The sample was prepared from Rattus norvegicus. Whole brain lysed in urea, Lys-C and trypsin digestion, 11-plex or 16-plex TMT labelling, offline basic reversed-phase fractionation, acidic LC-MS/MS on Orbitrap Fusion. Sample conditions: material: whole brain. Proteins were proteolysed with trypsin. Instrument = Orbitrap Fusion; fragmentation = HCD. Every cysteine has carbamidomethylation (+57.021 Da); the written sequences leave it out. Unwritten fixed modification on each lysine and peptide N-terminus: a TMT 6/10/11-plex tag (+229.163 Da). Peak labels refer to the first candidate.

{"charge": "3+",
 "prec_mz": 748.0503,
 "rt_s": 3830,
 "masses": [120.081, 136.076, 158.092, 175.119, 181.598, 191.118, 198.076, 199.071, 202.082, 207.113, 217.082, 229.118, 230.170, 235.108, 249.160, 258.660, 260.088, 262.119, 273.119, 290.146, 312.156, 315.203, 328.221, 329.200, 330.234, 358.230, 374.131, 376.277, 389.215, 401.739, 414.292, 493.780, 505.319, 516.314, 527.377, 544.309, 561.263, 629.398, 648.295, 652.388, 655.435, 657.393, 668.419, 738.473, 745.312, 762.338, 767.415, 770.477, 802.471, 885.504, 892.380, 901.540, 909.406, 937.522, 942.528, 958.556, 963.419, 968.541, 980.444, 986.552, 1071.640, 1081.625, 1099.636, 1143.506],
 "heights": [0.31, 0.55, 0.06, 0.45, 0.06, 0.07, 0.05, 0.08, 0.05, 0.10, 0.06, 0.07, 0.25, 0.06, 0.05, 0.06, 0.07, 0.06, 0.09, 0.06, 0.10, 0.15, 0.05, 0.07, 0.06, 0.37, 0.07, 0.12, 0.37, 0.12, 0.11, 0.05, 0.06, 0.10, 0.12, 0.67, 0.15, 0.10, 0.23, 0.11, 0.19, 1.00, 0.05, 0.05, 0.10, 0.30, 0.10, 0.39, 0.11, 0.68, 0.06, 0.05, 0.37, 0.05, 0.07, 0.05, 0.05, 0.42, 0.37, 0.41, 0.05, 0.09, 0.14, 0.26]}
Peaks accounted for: y1 at 175.119, y2 at 290.146, y3 at 389.215, y5 at 561.263, y6 at 648.295, y7 at 762.338, y8 at 909.406, y9 at 980.444, y10 at 1143.506, b1 at 358.230, b2 at 544.309, b3 at 657.393, b4 at 770.477, b5 at 885.504, b6 at 986.552, b7 at 1099.636, y1-NH3 at 158.092, y2-NH3 at 273.119, y7-NH3 at 745.312, y8-NH3 at 892.380, y9-NH3 at 963.419, b6-H2O at 968.541, b7-H2O at 1081.625, a1 at 330.234, a2 at 516.314, a3 at 629.398, a6 at 958.556, a7 at 1071.640, int. DT-H2O at 199.071, int. NS at 202.082, int. YA-CO at 207.113, int. DT at 217.082, int. ID at 229.118, int. YA at 235.108, int. SGD at 260.088, int. FN at 262.119, int. NSGD at 374.131, imm(F) at 120.081, imm(Y) at 136.076, tag ion at 230.170
Best match: QWLIDTLYAFNSGDVDR
Confidence: secure, 99%
Formula: C99[13C]4H153N24[15N]O31
Backbone bonds with an ion: 15 of 16
Protein: 26S proteasome non-ATPase regulatory subunit 13 (Psmd13, B0BN93)
Neutral mass: 2241.129 Da